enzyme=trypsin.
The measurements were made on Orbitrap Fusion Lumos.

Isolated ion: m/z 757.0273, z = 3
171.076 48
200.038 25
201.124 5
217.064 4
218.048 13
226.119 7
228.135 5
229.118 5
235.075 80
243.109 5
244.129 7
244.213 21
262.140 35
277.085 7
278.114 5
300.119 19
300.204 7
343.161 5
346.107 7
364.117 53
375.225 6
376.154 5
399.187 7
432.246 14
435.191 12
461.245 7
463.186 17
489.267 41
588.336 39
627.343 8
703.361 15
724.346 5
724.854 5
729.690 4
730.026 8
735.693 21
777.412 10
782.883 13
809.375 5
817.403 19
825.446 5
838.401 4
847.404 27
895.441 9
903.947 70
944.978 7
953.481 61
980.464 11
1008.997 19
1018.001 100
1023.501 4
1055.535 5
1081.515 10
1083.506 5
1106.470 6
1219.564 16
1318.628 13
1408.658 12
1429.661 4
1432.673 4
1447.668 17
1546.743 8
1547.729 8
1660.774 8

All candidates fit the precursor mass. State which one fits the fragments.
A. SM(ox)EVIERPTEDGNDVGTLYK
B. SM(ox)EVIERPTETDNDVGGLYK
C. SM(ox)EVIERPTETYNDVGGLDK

Answer: C, SM(ox)EVIERPTETYNDVGGLDK.

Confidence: very strong, 99%
Identified fragments: 262.140 (y2); 375.225 (y3); 432.246 (y4); 489.267 (y5); 588.336 (y6); 703.361 (y7); 817.403 (y8); 980.464 (y9); 1081.515 (y10); 1408.658 (y13); 782.883 (y14++); 847.404 (y15++); 903.947 (y16++); 953.481 (y17++); 1018.001 (y18++); 235.075 (b2); 364.117 (b3); 463.186 (b4); 244.129 (y2-H2O); 1546.743 (y14-H2O); 1547.729 (y14-NH3); 838.401 (y15-H2O++); 895.441 (y16-NH3++); 1008.997 (y18-H2O++); 171.076 (b2-CH4SO); 217.064 (b2-H2O); 300.119 (b3-CH4SO); 346.107 (b3-H2O); 399.187 (b4-CH4SO); 435.191 (a4); 735.693 (p-CH4SO+++); 201.124 (internal-EV-CO); 228.135 (internal-GGL); 229.118 (internal-EV); 277.085 (internal-M(ox)E); 278.114 (internal-YN); 343.161 (internal-GGLD); 376.154 (internal-M(ox)EV)